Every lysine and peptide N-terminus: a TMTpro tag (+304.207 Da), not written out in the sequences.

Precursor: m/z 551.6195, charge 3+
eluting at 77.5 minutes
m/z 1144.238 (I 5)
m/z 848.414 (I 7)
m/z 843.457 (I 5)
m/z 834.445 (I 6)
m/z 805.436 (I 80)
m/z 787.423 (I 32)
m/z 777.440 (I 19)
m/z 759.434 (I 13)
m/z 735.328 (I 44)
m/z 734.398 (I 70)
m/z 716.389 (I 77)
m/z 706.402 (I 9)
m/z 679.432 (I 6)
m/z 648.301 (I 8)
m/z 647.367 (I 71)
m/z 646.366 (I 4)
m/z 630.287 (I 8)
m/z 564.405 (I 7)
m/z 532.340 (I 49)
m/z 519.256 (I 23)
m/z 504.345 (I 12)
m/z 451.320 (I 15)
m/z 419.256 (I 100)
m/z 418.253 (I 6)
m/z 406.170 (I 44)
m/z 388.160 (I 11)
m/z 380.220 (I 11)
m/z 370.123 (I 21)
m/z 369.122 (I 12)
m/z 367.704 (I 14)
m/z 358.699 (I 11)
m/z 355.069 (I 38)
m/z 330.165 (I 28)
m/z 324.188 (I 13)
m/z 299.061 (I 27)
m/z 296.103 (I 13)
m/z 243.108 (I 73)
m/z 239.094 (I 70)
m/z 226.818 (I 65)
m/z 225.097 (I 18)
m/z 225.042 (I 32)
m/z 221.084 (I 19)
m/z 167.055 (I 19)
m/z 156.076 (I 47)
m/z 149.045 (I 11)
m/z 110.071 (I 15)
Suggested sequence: NLDSALSEIYSH [near certain]
Elemental formula: C66[13C]7H114N16[15N]2O25
Monoisotopic mass: 1651.8378 Da
Cleavages seen: 11 of 11
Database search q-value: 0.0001
Source protein: Lipoprotein (Bd1443, Q6MN20)
Position in protein: 162-173
Ion assignments: 110.07 (imm H) | 156.08 (y1) | 225.10 (y2-18) | 243.11 (y2) | 330.17 (int LSE) | 388.16 (y3-18) | 406.17 (y3) | 419.26 (b1) | 504.35 (a2) | 519.26 (y4) | 532.34 (b2) | 630.29 (y5-18) | 647.37 (b3) | 648.30 (y5) | 706.40 (a4) | 716.39 (b4-18) | 734.40 (b4) | 735.33 (y6) | 777.44 (a5) | 787.42 (b5-18) | 805.44 (b5) | 848.41 (y7)

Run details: Origin (species): Bdellovibrio bacteriovorus HD100. Conditions of this sample: strain: HD100 and K-12 MG1655; material: cell pellet; genotype: wild type; medium: Ca/HEPES buffer. Protease: trypsin. Acquired on Orbitrap Fusion Lumos.